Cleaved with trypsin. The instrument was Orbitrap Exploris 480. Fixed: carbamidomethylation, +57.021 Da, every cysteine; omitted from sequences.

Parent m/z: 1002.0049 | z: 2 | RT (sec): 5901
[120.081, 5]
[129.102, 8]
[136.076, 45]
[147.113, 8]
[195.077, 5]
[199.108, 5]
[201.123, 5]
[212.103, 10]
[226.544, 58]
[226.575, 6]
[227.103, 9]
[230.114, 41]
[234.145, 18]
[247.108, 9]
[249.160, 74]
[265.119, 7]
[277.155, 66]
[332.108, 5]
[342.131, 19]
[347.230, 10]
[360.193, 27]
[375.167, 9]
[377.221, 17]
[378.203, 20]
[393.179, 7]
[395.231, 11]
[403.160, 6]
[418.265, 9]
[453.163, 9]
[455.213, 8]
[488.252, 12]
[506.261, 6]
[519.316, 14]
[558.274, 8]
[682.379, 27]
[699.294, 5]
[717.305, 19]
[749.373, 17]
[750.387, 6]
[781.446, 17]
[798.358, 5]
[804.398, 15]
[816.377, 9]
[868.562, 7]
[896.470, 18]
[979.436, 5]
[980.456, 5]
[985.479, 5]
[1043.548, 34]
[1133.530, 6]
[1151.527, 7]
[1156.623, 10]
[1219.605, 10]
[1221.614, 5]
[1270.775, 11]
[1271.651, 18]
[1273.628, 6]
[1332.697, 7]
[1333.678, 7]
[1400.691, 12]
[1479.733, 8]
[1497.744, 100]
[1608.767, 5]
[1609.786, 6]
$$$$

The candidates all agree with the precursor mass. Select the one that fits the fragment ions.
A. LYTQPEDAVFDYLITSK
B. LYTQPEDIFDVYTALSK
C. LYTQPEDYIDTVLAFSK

Answer B: LYTQPEDIFDVYTALSK. Tally of matched b and y ions: 10 for A, 17 for B and 10 for C.

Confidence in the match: high, 99%
Fragment matches:
- immonium F, 120.081
- y1-H2O, 129.102
- immonium Y, 136.076
- y1, 147.113
- internal PE-CO, 199.108
- internal LS, 201.123
- internal TQ-H2O, 212.103
- internal PE, 227.103
- internal TQ, 230.114
- y2, 234.145
- internal YT-H2O, 247.108
- a2, 249.160
- internal YT, 265.119
- b2, 277.155
- internal PED, 342.131
- y3, 347.230
- b3-H2O, 360.193
- internal YTQ-H2O, 375.167
- b3, 378.203
- internal YTQ, 393.179
- y4, 418.265
- internal PEDI, 455.213
- b4-H2O, 488.252
- b4, 506.261
- y5, 519.316
- y6, 682.379
- internal PEDIFD, 717.305
- y13++, 749.373
- y7, 781.446
- y14-H2O++, 804.398
- y8, 896.470
- y9, 1043.548
- y10, 1156.623
- y11, 1271.651
- y12, 1400.691
- y13-H2O, 1479.733
- y13, 1497.744
- y14-NH3, 1608.767